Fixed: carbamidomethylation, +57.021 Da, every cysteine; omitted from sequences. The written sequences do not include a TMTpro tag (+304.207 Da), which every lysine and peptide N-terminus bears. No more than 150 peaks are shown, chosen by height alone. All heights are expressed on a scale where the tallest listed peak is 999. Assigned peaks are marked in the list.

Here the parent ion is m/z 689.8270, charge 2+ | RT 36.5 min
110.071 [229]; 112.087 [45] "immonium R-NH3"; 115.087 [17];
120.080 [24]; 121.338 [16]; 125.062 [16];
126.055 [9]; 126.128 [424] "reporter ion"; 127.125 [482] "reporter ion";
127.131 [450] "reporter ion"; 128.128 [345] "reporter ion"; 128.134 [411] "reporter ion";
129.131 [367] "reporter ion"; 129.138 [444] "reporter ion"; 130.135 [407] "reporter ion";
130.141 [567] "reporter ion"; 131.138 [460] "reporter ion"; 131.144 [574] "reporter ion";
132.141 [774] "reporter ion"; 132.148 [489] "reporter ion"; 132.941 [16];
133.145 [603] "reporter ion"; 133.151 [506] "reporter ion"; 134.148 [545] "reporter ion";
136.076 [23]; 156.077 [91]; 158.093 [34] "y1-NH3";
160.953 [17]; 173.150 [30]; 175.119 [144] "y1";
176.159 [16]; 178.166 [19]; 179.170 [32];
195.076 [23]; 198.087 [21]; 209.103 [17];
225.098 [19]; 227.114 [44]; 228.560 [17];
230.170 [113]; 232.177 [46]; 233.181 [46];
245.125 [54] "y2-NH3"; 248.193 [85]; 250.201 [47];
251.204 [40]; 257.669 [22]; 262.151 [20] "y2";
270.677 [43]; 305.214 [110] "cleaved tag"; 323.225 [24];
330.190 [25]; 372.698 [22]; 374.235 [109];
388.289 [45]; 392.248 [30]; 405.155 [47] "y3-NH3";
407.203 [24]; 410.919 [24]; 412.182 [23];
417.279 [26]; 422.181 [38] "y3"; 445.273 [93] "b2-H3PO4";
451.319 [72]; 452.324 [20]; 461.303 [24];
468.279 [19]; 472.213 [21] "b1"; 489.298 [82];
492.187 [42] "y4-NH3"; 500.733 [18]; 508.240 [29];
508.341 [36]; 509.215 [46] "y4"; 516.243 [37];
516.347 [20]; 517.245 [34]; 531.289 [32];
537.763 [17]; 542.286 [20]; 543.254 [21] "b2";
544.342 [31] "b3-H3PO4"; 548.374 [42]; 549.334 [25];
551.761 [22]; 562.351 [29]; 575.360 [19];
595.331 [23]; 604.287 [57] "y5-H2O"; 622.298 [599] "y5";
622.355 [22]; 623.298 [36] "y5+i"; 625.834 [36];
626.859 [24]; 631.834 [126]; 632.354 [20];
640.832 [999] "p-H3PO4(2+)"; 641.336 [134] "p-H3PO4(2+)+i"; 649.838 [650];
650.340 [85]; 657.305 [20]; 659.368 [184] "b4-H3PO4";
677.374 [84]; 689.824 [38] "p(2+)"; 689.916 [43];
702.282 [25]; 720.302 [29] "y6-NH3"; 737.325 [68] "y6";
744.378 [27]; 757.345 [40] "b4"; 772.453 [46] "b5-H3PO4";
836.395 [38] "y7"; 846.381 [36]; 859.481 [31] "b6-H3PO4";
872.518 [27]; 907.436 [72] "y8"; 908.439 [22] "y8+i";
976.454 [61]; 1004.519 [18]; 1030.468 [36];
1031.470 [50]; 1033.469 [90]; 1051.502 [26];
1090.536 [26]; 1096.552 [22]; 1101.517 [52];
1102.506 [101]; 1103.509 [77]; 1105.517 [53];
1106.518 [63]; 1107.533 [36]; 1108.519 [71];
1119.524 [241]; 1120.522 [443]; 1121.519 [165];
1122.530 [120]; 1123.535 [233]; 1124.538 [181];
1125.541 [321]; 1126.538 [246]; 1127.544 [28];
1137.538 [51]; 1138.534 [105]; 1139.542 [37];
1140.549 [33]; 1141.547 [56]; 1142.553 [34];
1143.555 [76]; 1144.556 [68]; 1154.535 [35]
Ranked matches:
1) S(ph)AVDLSCSR | probable, 90%
PTMs: phosphorylation on S1
Calculated mass: 1377.6284 Da
Error: +8.0 ppm
Bond coverage: 8 of 8
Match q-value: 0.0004
Species: Homo sapiens
Order not shown by the fragments: none

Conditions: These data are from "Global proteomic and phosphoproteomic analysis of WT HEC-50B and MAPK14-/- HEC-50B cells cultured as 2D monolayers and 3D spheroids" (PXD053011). The sample derives from Homo sapiens. Sample details: strain: HEC-50B; material: cells; time: 12 days culture; extract: phosphopeptides (Fe-NTA enrichment); mixed conditions: wild type and MAPK14 knockout, 2D monolayer and 3D spheroid; fraction: 2. Digestion protease: trypsin. The instrument in this experiment was Orbitrap Exploris 480; ions were fragmented by HCD.